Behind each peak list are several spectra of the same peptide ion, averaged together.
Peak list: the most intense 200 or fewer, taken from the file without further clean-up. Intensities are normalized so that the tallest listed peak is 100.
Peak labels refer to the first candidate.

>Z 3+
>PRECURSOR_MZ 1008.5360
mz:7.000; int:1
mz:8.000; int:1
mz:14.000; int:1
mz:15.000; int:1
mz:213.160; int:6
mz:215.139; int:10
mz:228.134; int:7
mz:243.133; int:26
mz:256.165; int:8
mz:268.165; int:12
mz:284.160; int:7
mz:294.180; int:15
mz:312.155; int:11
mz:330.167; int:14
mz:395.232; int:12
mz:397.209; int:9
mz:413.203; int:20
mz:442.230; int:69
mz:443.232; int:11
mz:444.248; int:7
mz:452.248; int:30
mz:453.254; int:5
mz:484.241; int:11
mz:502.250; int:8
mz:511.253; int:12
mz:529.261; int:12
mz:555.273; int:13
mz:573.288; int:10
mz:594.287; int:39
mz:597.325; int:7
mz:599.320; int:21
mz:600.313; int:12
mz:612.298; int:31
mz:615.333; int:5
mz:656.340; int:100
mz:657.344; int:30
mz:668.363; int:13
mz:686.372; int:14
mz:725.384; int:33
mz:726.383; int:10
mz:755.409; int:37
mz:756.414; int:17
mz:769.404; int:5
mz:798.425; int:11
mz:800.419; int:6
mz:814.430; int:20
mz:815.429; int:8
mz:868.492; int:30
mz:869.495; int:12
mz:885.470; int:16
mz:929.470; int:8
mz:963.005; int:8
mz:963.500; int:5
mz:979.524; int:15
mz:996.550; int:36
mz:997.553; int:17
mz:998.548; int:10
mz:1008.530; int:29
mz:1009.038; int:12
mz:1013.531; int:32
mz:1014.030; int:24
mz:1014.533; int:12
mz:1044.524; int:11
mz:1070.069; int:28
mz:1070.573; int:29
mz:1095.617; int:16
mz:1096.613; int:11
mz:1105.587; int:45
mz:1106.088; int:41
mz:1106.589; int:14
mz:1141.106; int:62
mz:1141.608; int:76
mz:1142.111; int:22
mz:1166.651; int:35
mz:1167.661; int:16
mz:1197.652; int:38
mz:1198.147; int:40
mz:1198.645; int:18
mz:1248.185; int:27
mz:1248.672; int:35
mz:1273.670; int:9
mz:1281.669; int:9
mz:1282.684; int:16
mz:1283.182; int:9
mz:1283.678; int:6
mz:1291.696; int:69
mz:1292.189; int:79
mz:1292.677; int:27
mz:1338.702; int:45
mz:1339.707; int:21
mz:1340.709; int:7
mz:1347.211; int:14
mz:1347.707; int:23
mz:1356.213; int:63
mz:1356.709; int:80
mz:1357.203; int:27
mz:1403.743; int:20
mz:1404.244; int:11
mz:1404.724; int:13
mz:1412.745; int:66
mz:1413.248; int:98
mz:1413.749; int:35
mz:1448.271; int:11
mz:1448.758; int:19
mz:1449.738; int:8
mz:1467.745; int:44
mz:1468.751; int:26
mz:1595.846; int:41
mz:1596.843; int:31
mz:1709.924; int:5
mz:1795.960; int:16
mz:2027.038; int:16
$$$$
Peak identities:
294.180: y2 +FK
395.232: y3 +T
452.248: y4 +G
599.320: y5 +F
656.340: y6 +G
755.409: y7 +V
868.492: y8 +L
996.550: y9 +Q
1095.617: y10 +V
1166.651: y11 +A
1281.669: y12 +D
1338.702: y13 +G
1467.745: y14 +E
1595.846: y15 +K
798.425: y15^2+
1795.960: y17 +SL
963.005: y18^2+ +E
1013.531: y19^2+ +T
1070.069: y20^2+ +I
1105.587: y21^2+ +A
1141.106: y22^2+ +A
1197.652: y23^2+ +L
1248.185: y24^2+ +T
1291.696: y25^2+ +S
1356.213: y26^2+ +E
1412.745: y27^2+ +L
1448.271: y28^2+ +A
442.230: b4
529.261: b5 +S
814.430: b8 +TLA
885.470: b9 +A
929.470: b18^2+
979.524: y9-NH3
1449.738: y14-H2O
1282.684: y25-H2O^2+
1347.211: y26-H2O^2+
1403.743: y27-H2O^2+
511.253: b5-H2O
612.298: b6-H2O
725.384: b7-H2O
1008.530: prec^3+
213.160: int LV
215.139: int TL
228.134: int VQ
243.133: int LE
256.165: int LAA
312.155: int LES-H2O
330.167: int LES
443.232: b4 13C
453.254: y4 13C
600.313: y5 13C
657.344: y6 13C
726.383: b7-H2O 13C
756.414: y7 13C
815.429: b8 13C
869.495: y8 13C
963.500: y18^2+ 13C
997.553: y9 13C
998.548: y9 13C2
1014.030: y19^2+ 13C
1014.533: y19^2+ 13C2
1070.573: y20^2+ 13C
1096.613: y10 13C
1106.088: y21^2+ 13C
1106.589: y21^2+ 13C2
1141.608: y22^2+ 13C
1142.111: y22^2+ 13C2
1167.661: y11 13C
1198.147: y23^2+ 13C
1198.645: y23^2+ 13C2
1248.672: y24^2+ 13C
1283.182: y25-H2O^2+ 13C
1283.678: y25-H2O^2+ 13C2
1292.189: y25^2+ 13C
1292.677: y25^2+ 13C2
1339.707: y13 13C
1340.709: y13 13C2
1347.707: y26-H2O^2+ 13C
1356.709: y26^2+ 13C
1357.203: y26^2+ 13C2
1404.244: y27-H2O^2+ 13C
1404.724: y27-H2O^2+ 13C2
1413.248: y27^2+ 13C
1413.749: y27^2+ 13C2
1448.758: y28^2+ 13C
1468.751: y14 13C
1596.843: y15 13C
Candidates:
* (cam)-AALESTLAAITESLKEGDAVQLVGFGTFK: tentative, 60%
* AALE(cam)STLAAITESLKEGDAVQLVGFGTFK: tentative, 40%
Same sequence; the site is what is uncertain.
Taxon: Escherichia coli

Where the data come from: organism=Escherichia coli. Fragmentation method: HCD.